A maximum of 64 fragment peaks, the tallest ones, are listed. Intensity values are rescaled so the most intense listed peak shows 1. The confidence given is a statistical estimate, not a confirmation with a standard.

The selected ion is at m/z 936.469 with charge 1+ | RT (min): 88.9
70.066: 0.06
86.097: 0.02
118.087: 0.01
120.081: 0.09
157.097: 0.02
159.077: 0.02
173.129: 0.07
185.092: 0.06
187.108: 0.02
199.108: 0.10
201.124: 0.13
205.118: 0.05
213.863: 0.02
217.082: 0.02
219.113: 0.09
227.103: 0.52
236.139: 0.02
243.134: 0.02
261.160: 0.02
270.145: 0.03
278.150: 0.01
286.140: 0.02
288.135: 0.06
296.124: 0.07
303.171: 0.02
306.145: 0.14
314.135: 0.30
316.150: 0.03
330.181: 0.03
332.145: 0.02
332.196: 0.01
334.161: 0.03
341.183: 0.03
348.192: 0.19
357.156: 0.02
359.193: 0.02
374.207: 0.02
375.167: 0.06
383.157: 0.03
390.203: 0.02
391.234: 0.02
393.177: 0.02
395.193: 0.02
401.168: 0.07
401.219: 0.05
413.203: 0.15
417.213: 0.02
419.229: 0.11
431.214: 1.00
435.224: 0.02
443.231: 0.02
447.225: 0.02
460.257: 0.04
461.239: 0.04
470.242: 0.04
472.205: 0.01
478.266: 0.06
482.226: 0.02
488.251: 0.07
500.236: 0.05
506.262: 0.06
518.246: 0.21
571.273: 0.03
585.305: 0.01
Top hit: SIFASPESV
Confidence: confident
Monoisotopic mass: 935.4600 Da; Share of listed intensity explained: 86%; Bonds covered: 7 of 8; Protein: Survival of motor neuron-related-splicing factor 30 (SMNDC1, O75940); Residues: 197-205; Observed mass: 935.462 Da
What each peak is: P immonium = 70.066, L/I immonium = 86.097, y1 = 118.087, F immonium = 120.081, SP-CO internal = 157.097, AS internal = 159.077, a2 = 173.129, SP internal = 185.092, y2-H2O = 187.108, PE-CO internal = 199.108, b2 = 201.124, y2 = 205.118, ES internal = 217.082, FA internal = 219.113, PE internal = 227.103, IF internal = 261.160, FAS-H2O internal = 288.135, SPE-H2O internal = 296.124, FAS internal = 306.145, SPE internal = 314.135, y3-H2O = 316.150, IFA internal = 332.196, y3 = 334.161, b3 = 348.192, a4 = 391.234, SPES internal = 401.168, b4-H2O = 401.219, y4-H2O = 413.203, b4 = 419.229, y4 = 431.214, a5 = 478.266, b5-H2O = 488.251, y5-H2O = 500.236, b5 = 506.262, y5 = 518.246, y6-H2O = 571.273, b6-H2O = 585.305

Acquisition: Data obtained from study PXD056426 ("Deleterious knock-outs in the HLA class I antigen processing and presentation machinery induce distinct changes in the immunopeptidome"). Sample species: Homo sapiens. Which protease was used? None; the peptides were measured undigested. The peptide ions were fragmented by HCD; the mass spectrometer was Q Exactive HF.